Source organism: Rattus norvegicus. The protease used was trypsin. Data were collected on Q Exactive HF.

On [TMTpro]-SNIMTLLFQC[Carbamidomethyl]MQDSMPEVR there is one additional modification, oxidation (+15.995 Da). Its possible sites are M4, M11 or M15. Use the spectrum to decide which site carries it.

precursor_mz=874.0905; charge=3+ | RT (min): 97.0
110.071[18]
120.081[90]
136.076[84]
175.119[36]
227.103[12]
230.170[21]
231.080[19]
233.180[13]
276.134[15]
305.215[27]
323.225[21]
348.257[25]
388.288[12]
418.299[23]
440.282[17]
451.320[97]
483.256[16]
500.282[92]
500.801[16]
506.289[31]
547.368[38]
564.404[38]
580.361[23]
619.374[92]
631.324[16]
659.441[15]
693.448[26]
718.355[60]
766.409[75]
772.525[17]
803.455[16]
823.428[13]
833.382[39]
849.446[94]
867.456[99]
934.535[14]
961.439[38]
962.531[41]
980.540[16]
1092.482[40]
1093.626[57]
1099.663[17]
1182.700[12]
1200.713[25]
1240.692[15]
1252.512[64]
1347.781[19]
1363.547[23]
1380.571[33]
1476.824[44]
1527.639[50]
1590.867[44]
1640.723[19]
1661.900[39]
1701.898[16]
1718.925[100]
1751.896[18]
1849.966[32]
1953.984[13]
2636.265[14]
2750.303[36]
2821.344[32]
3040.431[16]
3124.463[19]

M4 fits b4 at 766.409, b5 at 867.456 and y10 at 1252.512; the alternative, M11, fails to. A modification at M4 accounts for b4 at 766.409, b5 at 867.456 and y10 at 1252.512, whereas one at M15 does not. The modification resides on M4; written in full, [TMTpro]-SNIM[Oxidation]TLLFQC[Carbamidomethyl]MQDSMPEVR.

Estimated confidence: 99%
Fragment annotation: y1 (175.119), y4 (500.282), y5 (631.324), y6 (718.355), y7 (833.382), y8 (961.439), y9 (1092.482), y10 (1252.512), y11 (1380.571), y12 (1527.639), y13 (1640.723), b2 (506.289), b3 (619.374), b4 (766.409), b5 (867.456), b6 (980.540), b7 (1093.626), b8 (1240.692), y4-NH3 (483.256), y11-NH3 (1363.547), b5-CH4SO (803.455), b5-H2O (849.446), b6-H2O (962.531), int PE (227.103), int FQ (276.134), immonium F (120.081), tag ion (305.215)